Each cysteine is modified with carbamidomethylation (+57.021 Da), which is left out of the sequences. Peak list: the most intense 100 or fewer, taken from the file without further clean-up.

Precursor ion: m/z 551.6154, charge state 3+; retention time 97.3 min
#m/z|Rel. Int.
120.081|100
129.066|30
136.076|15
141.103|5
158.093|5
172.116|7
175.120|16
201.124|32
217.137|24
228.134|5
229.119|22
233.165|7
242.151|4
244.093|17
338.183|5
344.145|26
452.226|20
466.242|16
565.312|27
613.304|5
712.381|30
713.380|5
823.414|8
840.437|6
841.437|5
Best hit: GADLDLDLQFINYR [very strong]
Formula: C74H113N19O24
Theoretical neutral mass: 1651.8206 Da
Cleavages seen: 8 of 13
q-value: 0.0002
Order not shown by the fragments: G1-A2, L4-L8
Annotation: 120.081 -> Imm-F | 129.066 -> b2 | 136.076 -> Imm-Y | 158.093 -> y1-NH3 | 175.120 -> y1 | 201.124 -> int. DL-CO | 228.134 -> int. IN | 229.119 -> int. DL | 242.151 -> int. LQ | 244.093 -> b3 | 338.183 -> y2 | 344.145 -> int. DLD | 452.226 -> y3 | 565.312 -> y4 | 712.381 -> y5 | 713.380 -> y5 13C | 823.414 -> y6-NH3 | 840.437 -> y6 | 841.437 -> y6 13C

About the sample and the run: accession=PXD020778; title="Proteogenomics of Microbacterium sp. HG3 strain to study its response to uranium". Biological source: Microbacterium sp. Sample conditions: strain: HG3. For digestion, trypsin was used. Instrument of acquisition: Q Exactive HF.